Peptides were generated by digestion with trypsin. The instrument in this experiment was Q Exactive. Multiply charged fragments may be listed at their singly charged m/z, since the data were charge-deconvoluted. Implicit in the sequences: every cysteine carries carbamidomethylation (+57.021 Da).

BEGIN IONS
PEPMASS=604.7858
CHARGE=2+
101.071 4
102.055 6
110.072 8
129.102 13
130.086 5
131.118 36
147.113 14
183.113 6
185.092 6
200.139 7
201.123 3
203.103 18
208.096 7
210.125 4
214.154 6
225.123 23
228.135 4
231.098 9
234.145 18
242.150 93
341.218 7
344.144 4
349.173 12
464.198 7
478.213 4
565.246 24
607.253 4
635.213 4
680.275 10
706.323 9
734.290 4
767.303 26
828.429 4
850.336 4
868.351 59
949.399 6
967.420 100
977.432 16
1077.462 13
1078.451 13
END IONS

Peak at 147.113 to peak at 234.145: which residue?
The residue mass of serine (S) is 87.032, which matches the gap of 87.032.

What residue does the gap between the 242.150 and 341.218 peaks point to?
The residue mass of valine (V) is 99.068, which matches the gap of 99.068.

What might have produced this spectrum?
IQVTSDTDDSK (secure)

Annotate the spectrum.
147.113 [y1]; 234.145 [y2]; 349.173 [y3]; 464.198 [y4]; 565.246 [y5]; 680.275 [y6]; 767.303 [y7]; 868.351 [y8]; 967.420 [y9]; 242.150 [b2]; 341.218 [b3]; 129.102 [y1-H2O]; 130.086 [y1-NH3]; 850.336 [y8-H2O]; 1077.462 [y10-H2O]; 1078.451 [y10-NH3]; 225.123 [b2-NH3]; 214.154 [a2]; 183.113 [int VT-H2O]; 200.139 [int QV-CO]; 201.123 [int VT]; 228.135 [int QV]; 101.071 [immonium Q]